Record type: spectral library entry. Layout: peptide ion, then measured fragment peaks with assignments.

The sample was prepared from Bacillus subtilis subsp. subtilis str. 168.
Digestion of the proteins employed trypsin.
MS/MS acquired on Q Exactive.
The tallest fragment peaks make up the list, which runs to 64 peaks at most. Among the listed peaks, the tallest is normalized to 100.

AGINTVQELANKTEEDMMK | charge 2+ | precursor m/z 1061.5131
[129.102,23%] "y1-H2O",[147.112,32%] "y1",[172.138,8%],[187.145,7%],[199.400,9%],[210.555,79%],
[216.098,33%],[228.134,20%],[242.151,15%] "b3",[278.153,18%] "y2",[297.152,8%],[311.170,9%],
[331.125,43%],[356.193,10%] "b4",[396.794,8%],[409.192,27%] "y3",[411.238,9%],[439.229,24%] "b5-H2O",
[457.233,8%] "b5",[493.274,15%],[524.224,16%] "y4",[538.294,19%] "b6-H2O",[634.341,10%],[648.912,9%],
[653.257,13%] "y5",[705.369,11%],[808.355,10%],[883.357,17%] "y7",[1011.437,17%] "y8",[1018.548,11%],
[1052.992,10%] "parent-NH3(2+)",[1053.504,17%],[1125.484,25%] "y9",[1196.529,47%] "y10",[1197.510,15%],[1309.616,20%] "y11",
[1310.591,12%],[1438.651,11%] "y12",[1439.643,20%],[1550.692,10%],[1557.764,11%],[1566.714,22%] "y13",
[1665.741,11%],[1692.823,17%],[2121.998,100%] "parent"
Probability: 99%

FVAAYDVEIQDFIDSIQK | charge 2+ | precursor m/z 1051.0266
[104.758,11%],[119.044,12%],[120.081,100%] "imm F",[122.958,13%],[127.546,13%],[136.076,41%] "imm Y",
[193.095,11%],[207.113,16%],[218.768,11%],[219.149,92%] "a2",[247.145,86%] "b2",[258.145,28%] "y2-NH3",
[262.371,11%],[279.097,35%] "internal YD",[318.182,81%] "b3",[350.133,19%] "internal AYD",[389.218,24%] "b4",[421.173,13%] "internal AAYD",
[475.289,17%] "y4",[590.319,28%] "y5",[886.444,14%],[965.484,15%] "y8",[1071.519,13%],[1093.540,14%] "y9",
[1206.637,27%] "y10",[1207.605,13%],[1335.655,22%] "y11",[1336.676,24%],[1436.749,14%],[1549.755,18%] "y13"
Probability: 99%